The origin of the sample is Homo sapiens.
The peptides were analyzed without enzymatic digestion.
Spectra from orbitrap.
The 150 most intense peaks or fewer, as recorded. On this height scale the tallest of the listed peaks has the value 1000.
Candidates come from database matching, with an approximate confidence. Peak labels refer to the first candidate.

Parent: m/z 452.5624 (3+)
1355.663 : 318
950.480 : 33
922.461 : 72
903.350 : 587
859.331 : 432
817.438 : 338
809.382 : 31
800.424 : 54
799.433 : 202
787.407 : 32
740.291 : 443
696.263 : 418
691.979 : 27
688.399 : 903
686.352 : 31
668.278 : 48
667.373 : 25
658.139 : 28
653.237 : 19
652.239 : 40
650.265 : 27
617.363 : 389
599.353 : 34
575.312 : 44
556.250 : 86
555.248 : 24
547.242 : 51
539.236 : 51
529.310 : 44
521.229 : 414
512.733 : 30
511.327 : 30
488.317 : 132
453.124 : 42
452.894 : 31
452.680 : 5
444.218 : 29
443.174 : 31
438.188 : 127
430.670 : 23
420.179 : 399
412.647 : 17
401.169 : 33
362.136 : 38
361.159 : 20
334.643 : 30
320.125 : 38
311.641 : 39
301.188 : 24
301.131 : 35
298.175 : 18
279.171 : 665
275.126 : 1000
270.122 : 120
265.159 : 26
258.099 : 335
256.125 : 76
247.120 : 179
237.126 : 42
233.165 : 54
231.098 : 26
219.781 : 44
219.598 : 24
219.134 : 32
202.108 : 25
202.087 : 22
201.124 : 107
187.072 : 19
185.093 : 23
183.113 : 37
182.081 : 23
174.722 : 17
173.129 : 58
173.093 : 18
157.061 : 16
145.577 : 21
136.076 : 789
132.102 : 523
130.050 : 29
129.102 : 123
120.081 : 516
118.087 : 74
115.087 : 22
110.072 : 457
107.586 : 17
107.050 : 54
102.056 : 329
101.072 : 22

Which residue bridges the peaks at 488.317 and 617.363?
Subtraction gives 129.046, which matches the residue mass of glutamate (E) (129.043).

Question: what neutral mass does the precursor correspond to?
With 1.00728 as the proton mass, (m/z − 1.00728) × 3 = 1354.665 Da.

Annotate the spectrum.
132.10 is y1; 488.32 is y4; 617.36 is y5; 688.40 is y6; 817.44 is y7; 275.13 is b2; 438.19 is b3; 219.60 is b3^2; 539.24 is b4; 270.12 is b4^2; 668.28 is b5; 334.64 is b5^2; 512.73 is b8^2; 556.25 is b9^2; 599.35 is y5-18; 799.43 is y7-18; 420.18 is b3-18; 521.23 is b4-18; 650.27 is b5-18; 361.16 is b6-18^2; 547.24 is b9-18^2; 1355.66 is p; 173.13 is int SL-28; 183.11 is int SL-18; 201.12 is int SL; 231.10 is int TE; 301.13 is int HY; 444.22 is int AERS; 102.06 is Imm-E; 110.07 is Imm-H; 136.08 is Imm-Y

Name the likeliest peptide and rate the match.
HHYTEAERSLL
Estimated probability: 99%